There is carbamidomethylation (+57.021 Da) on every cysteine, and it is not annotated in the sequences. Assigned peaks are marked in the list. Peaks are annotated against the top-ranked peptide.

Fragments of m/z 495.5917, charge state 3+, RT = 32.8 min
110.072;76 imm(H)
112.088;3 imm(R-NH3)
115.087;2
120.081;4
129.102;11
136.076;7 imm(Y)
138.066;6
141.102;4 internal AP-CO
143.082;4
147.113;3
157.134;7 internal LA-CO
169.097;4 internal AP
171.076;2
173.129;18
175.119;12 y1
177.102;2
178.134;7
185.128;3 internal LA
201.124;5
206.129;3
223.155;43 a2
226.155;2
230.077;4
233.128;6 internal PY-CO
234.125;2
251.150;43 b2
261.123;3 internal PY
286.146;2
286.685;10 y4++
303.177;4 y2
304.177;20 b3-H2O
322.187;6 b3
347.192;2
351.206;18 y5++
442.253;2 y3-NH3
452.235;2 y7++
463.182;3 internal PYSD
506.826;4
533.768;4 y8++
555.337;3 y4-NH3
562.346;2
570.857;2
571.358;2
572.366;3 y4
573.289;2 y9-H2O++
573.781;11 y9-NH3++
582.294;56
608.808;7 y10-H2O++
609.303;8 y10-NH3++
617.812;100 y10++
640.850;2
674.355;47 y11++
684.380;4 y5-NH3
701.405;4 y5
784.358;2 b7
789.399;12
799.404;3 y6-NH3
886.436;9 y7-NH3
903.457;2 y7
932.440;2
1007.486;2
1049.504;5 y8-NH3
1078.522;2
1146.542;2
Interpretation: HLAPYSDELRQR
Confidence in the match: 99%
Chemical formula: C64H101N21O20
Matched intensity: 75%
Bond coverage: 9 of 11
From protein: Apolipoprotein A-I (APOA1, P02647)
Neutral mass: 1483.753 Da
Specificity: one end was not made by the enzyme

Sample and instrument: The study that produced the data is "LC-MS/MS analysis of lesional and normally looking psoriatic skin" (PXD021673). Derived from Homo sapiens. Punch biopsies homogenised in liquid nitrogen, SDC lysis with TCEP/chloroacetamide, trypsin digestion, SDB-RPS StageTip cleanup; nano-LC on C18 column (55 min gradient), Q Exactive Plus DDA with HCD, label-free MaxQuant quantification. The sample: material: healthy skin; clinical group: healthy volunteer. The protease here was trypsin. Fragmentation used: HCD.